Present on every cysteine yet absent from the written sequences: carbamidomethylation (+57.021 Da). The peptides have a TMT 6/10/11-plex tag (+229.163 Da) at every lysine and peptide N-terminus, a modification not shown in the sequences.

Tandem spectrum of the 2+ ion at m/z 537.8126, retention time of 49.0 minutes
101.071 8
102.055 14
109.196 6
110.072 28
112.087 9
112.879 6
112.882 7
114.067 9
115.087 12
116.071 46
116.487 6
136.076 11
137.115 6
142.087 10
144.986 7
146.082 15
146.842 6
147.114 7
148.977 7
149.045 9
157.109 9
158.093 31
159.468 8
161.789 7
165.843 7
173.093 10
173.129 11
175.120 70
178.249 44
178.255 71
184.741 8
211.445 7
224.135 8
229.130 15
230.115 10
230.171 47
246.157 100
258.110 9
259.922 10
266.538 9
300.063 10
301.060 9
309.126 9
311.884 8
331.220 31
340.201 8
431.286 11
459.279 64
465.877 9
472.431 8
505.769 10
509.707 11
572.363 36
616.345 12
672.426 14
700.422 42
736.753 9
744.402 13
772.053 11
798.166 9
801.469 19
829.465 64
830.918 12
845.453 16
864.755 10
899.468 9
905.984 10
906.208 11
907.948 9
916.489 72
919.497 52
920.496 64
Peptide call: TQLQEAR [firm, 98%]
Molecular formula: C42[13C]4H80N13[15N]O15; Calculated mass: 1073.6032 Da; Error: +6.9 ppm; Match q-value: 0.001; Residues the ladder does not order: none
Fragment annotation:
- y2, 246.157
- y1, 175.120
- b2, 459.279
- b5, 829.465
- whole tag, 230.171
- b4, 700.422
- b3, 572.363
- y1-NH3, 158.093
- b1, 331.220
- a5, 801.469
- y2-NH3, 229.130
- a4, 672.426
- imm E, 102.055
- y6, 744.402
- y5, 616.345
- a2, 431.286
- imm R-NH3, 112.087
- y1-H2O, 157.109
- imm Q, 101.071

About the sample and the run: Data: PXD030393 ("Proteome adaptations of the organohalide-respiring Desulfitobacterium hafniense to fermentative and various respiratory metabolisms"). Sample source (organism): Desulfitobacterium hafniense DCB-2. Proteins were subjected to digestion with trypsin. Instrument: Orbitrap Fusion Lumos (fragmentation by HCD).